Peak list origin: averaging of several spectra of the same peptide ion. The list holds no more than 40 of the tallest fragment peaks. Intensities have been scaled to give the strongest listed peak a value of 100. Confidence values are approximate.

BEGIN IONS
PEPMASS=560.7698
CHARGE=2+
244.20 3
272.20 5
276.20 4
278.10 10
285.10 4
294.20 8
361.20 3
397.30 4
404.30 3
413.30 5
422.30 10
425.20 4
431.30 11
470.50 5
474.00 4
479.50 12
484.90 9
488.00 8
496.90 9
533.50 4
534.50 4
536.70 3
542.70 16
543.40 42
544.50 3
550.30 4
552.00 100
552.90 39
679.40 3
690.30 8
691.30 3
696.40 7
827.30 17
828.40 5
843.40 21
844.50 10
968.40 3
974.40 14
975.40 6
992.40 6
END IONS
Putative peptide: YNFQHHFK
Probability: 99%
Other candidates: none close
Modified residues: none
Theoretical neutral mass: 1119.5250 Da
Matched intensity: 62%
Backbone bonds with an ion: 6 of 7
Stretches of unproven order: Q4-H5
Annotated peaks: 276.20 = y2-H2O, 278.10 = b2, 294.20 = y2, 397.30 = a3, 413.30 = y3-H2O, 422.30 = y6++, 425.20 = b3, 431.30 = y3, 479.50 = y7++, 488.00 = b7++, 550.30 = y4-H2O, 552.00 = parent-H2O++, 679.40 = y5-NH3, 690.30 = b5, 691.30 = b5 isotope, 696.40 = y5, 827.30 = b6, 828.40 = b6 isotope, 843.40 = y6, 844.50 = y6 isotope, 974.40 = b7, 975.40 = b7 isotope

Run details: In terms of species, the sample is from Rattus norvegicus. Fragmentation was carried out by CID. Fragments were measured at unit resolution, so match them within 0.5 m/z.